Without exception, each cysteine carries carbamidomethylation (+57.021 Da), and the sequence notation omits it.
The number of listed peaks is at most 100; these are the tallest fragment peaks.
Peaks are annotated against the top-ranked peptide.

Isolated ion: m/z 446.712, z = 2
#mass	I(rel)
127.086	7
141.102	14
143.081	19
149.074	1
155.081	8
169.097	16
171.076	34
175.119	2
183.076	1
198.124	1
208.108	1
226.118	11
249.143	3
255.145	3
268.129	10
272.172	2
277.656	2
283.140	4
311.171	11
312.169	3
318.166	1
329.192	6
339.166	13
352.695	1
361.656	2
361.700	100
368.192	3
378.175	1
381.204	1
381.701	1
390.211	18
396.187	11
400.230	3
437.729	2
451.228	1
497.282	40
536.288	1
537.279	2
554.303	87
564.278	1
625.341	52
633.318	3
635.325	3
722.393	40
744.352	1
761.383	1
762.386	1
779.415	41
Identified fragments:
m/z 175.119: y1
m/z 633.318: y5
m/z 744.352: y6-NH3
m/z 761.383: y6
Match: MQEEVTR
Match probability: 90%
Chemical formula: C35H61N11O14S | Theoretical neutral mass: 891.4120 Da | Intensity explained: 1% | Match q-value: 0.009 | Protein match: Plectin (Plec, P30427) | Organism: Rattus norvegicus | Precursor neutral mass: 891.409 Da | Residues whose order the peaks leave open: E3-T6

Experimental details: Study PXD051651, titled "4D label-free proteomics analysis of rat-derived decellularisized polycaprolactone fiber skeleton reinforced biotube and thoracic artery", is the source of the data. The sample derives from Rattus norvegicus. The study profiles the proteins in two decellularized rat-derived scaffolds to judge their capacity to induce vascular regeneration as vascular grafts. It compares a decellularized polycaprolactone fiber skeleton reinforced biotube with decellularized thoracic artery using label-free proteomics. Recorded for this sample: material: decellularized polycaprolactone fiber reinforced biotube. The digesting enzyme was trypsin. Spectra were acquired by HCD fragmentation; the instrument was Orbitrap Fusion.